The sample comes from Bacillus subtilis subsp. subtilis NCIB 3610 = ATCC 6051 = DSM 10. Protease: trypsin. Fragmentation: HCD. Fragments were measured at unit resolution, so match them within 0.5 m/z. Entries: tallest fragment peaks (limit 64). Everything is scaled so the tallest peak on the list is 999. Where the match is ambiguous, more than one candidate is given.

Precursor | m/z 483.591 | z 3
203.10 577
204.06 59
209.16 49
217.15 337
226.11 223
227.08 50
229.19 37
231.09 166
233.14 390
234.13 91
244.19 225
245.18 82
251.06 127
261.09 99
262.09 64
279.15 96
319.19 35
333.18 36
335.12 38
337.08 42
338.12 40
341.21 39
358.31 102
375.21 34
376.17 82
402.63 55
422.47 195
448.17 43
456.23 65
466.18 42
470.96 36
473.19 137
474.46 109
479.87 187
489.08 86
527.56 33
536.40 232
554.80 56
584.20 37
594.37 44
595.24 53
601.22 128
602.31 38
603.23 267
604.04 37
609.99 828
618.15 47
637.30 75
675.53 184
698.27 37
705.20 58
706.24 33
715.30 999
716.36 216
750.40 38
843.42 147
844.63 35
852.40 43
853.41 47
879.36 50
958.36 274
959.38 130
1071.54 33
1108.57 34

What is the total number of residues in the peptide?
12 residues in total.

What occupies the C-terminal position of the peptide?
Arginine, symbol R.

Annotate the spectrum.
y_3+ (375.21), y_4+ (489.08), y_5+ (618.15), y_6+ (715.30), y_6++ (358.31), y_7+ (843.42), y_7++ (422.47), y_8+ (958.36), y_8++ (479.87), y_9+ (1071.54), y_9++ (536.40), y_10++ (609.99), y_11++ (675.53), b_2+ (231.09), b_10++ (594.37), y_2-H2O+ (244.19), b_4-H2O+ (473.19), a_2+ (203.10), y_6+ iso1 (716.36), y_8+ iso1 (959.38)

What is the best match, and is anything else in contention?
VMFIDKPENLSR
Confidence: 0.99
Alternative assignments: nothing close

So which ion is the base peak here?
That peak, m/z 715.30, is y_6+: the last 6 residues (PENLSR), charge 1+.

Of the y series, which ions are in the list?
y3, y4, y5, y6, y7, y8, y9, y10 and y11.